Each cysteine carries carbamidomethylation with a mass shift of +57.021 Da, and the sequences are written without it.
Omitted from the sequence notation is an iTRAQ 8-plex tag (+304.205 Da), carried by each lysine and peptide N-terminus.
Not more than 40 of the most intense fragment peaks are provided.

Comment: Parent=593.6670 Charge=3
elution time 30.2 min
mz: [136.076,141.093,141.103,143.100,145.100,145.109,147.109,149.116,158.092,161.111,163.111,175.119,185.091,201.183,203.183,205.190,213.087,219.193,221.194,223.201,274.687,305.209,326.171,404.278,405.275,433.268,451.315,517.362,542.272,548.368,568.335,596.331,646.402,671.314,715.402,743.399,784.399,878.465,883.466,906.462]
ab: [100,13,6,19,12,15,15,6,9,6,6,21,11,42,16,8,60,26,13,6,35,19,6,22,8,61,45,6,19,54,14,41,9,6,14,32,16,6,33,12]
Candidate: QYFYPDLPK
Estimated probability: 0.99
Also possible: -
Elemental formula: C72[13C]14H127N17[15N]2O21; Calculated mass: 1777.9864 Da; Error: -4.1 ppm; Backbone bonds with an ion: 6 of 8; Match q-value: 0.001; Source protein: Aspartyl/glutamyl-tRNA(Asn/Gln) amidotransferase subunit B (gatB, B0JN51); Location: 83-91; Measured neutral mass: 1777.979 Da; Residues the ladder does not order: P5-L7
Assigned peaks:
immonium Y	136.076
b1	433.268
internal PD	213.087
y2	548.368
y1	451.315
b2	596.331
y2 2+	274.687
b3	743.399
tag ion	305.209
a3	715.402
a2	568.335
b4	906.462
internal PD-CO	185.091
a1	405.275
a4	878.465
internal PDL	326.171

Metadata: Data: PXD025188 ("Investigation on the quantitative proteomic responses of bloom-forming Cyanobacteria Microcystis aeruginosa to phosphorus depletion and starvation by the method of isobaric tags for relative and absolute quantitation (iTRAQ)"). Derived from Microcystis aeruginosa. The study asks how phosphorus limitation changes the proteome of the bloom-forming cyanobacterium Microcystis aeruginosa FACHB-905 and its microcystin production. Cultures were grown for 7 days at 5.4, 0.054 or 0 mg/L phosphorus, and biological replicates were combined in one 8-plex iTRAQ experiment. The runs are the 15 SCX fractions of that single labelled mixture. The peptides come from proteins digested with trypsin. Measured on Q Exactive HF (HCD).